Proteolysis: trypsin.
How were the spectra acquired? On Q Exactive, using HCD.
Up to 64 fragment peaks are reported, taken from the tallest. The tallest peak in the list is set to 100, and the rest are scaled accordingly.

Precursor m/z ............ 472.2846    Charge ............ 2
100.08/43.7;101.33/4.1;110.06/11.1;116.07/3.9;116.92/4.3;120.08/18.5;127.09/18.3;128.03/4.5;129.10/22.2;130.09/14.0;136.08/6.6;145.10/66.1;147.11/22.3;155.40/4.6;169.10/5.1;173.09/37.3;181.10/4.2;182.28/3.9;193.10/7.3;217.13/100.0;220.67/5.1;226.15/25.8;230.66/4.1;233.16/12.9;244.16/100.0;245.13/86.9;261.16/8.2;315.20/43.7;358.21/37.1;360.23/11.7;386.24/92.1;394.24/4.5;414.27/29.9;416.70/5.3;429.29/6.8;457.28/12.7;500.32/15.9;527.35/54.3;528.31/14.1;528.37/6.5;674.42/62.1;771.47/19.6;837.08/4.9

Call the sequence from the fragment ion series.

For the precursor at m/z 472.2846 in charge state 2+, the neutral mass is 942.555 Da.

y ions, from the C-terminus, starting at water plus a proton (19.018):
y1 147.11: +128.09 = K
y2 244.16: +97.05 = P
y3 315.20: +71.04 = A
y4 414.27: +99.07 = V
y5 527.35: +113.08 = L/I
y6 674.42: +147.07 = F
y7 771.47: +97.05 = P
Intact peptide (MH+) less the final y ion: 172.09 = a gap that fits A + T (order open)

From these steps alone: [172.09 Da]PFLVAPK. Any L could be I.

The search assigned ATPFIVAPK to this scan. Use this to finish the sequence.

AT weighs 172.085, for the gap of 172.09.
Calculated mass 942.554 Da; observed 942.555 Da.

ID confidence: secure
Explained peaks:
| m/z | ion |
|---|---|
| 147.11 | y1 |
| 244.16 | y2 |
| 315.20 | y3 |
| 414.27 | y4 |
| 527.35 | y5 |
| 674.42 | y6 |
| 771.47 | y7 |
| 386.24 | y7++ |
| 173.09 | b2 |
| 129.10 | y1-H2O |
| 130.09 | y1-NH3 |
| 226.15 | y2-H2O |
| 145.10 | a2 |
| 169.10 | internal-AP |
| 217.13 | internal-PF-CO |
| 233.16 | internal-FI-CO |
| 245.13 | internal-PF |
| 261.16 | internal-FI |
| 358.21 | internal-PFI |
| 360.23 | internal-FIV |
| 457.28 | internal-PFIV |
| 120.08 | imm F |